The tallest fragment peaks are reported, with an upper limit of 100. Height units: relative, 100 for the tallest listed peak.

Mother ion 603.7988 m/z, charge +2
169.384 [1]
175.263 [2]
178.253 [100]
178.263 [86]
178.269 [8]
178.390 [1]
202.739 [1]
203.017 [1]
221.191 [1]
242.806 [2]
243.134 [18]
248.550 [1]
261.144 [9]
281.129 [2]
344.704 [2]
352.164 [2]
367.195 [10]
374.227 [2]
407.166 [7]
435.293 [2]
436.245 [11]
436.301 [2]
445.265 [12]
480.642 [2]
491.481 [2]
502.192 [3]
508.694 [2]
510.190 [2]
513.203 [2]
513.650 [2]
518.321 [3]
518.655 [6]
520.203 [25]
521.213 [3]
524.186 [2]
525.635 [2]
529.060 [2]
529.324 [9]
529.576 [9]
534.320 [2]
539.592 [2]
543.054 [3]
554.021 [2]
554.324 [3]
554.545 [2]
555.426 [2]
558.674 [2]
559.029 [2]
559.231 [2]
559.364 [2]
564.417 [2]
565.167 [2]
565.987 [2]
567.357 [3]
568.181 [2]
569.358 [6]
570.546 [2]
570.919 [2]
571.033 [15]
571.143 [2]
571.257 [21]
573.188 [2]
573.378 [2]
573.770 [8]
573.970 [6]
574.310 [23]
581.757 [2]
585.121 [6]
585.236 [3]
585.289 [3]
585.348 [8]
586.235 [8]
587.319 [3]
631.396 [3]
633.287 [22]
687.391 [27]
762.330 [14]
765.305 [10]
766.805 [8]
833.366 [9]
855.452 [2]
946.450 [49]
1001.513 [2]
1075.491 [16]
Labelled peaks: y2 +EL = 261.144, y3 +I = 374.227, y4 +A = 445.265, y5 +E = 574.310, y6 +I = 687.391, b5 = 520.203, b6 +I = 633.287, b7 +E = 762.330, b8 +A = 833.366, b9 +I = 946.450, b10 +E = 1075.491, y2-H2O = 243.134, y8-H2O = 855.452, b5-H2O = 502.192
Match: GEFGEIEAIEL
Confidence in the match: 0.99
PTMs: none
Mass error: +1.2 ppm
Explained intensity: 34%
Bonds covered: 6 of 10
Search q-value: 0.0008
Species: Homo sapiens
Observed mass: 1205.583 Da

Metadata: The material is from Homo sapiens. Which protease was used? None; the peptides were measured undigested. Peptides were fragmented with CID and the spectra were recorded on Orbitrap Fusion Lumos.